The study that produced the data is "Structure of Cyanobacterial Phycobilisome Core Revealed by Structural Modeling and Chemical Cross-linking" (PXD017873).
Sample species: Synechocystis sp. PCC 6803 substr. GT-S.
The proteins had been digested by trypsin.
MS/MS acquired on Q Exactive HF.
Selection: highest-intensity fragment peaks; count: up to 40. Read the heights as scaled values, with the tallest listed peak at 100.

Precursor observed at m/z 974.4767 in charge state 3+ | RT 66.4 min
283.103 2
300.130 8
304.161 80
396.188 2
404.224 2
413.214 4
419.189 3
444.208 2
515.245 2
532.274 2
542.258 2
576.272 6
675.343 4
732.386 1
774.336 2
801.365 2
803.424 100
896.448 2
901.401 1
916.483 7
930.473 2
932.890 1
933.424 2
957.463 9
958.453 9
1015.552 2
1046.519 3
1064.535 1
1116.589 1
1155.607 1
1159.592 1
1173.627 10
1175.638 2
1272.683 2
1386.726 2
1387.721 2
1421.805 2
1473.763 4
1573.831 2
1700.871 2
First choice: [+43.0058]-QQIESYDQSVQVSNVGTVLQVGDGTAR
Confidence: probable
Formula: C121H197N37O47
Calculated monoisotopic mass: 2920.4163 Da
Precursor error: -2.7 ppm
Matched intensity: 22%
Source protein: ATP synthase subunit alpha (atpA, P27179)
Protein's organism: Synechocystis sp.
Precursor neutral mass: 2920.408 Da
Interpreted peaks: 283.103 b2-17; 300.130 b2; 396.188 b3-17; 404.224 y4; 413.214 b3; 542.258 b4; 576.272 y6; 675.343 y7; 774.336 b6-18; 916.483 y9; 1015.552 y10; 1116.589 y11; 1155.607 y12-18; 1173.627 y12; 1272.683 y13; 1386.726 y14; 1387.721 y14 iso1; 1473.763 y15; 1700.871 y17